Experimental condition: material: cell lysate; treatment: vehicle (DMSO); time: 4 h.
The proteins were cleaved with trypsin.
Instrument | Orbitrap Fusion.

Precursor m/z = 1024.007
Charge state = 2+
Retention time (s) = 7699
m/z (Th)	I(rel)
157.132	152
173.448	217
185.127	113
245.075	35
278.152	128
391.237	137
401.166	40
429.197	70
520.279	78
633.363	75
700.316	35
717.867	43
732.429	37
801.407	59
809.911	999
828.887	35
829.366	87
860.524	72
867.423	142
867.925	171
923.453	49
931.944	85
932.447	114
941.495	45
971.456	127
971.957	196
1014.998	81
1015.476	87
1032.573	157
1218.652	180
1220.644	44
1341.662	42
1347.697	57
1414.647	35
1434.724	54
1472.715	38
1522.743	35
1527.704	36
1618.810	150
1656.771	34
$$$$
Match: ALEDPSSEWGDKVLELMK, 0.99
Modifications: none
Calculated mass: 2045.9980 Da
Share of listed intensity explained: 76%
Bond coverage: 13 of 17
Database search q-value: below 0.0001
Source protein: Elongation factor Tu (tuf, A0A3E2VS70)
Protein positions: 179-196
Taxon: Enterocloster citroniae
Measured neutral mass: 2045.999 Da
Residues whose order the peaks leave open: A1-L2, P5-S6, G10-D11, M17-K18
Identified fragments:
m/z 809.911: y14^2
m/z 1218.652: y10
m/z 867.925: y15^2+i
m/z 1032.573: y9
m/z 157.132: a2
m/z 1618.810: y14
m/z 867.423: y15^2
m/z 391.237: y3
m/z 278.152: y2
m/z 932.447: y16^2+i
m/z 185.127: b2
m/z 931.944: y16^2
m/z 1014.998: precursor-H2O^2
m/z 520.279: y4
m/z 633.363: y5
m/z 860.524: y7
m/z 429.197: b4
m/z 1347.697: y11
m/z 1434.724: y12
m/z 717.867: y12^2
m/z 401.166: int(PSSE)
m/z 732.429: y6
m/z 828.887: b15^2
m/z 1414.647: b13
m/z 245.075: int(ED)
m/z 700.316: b7
m/z 1656.771: b15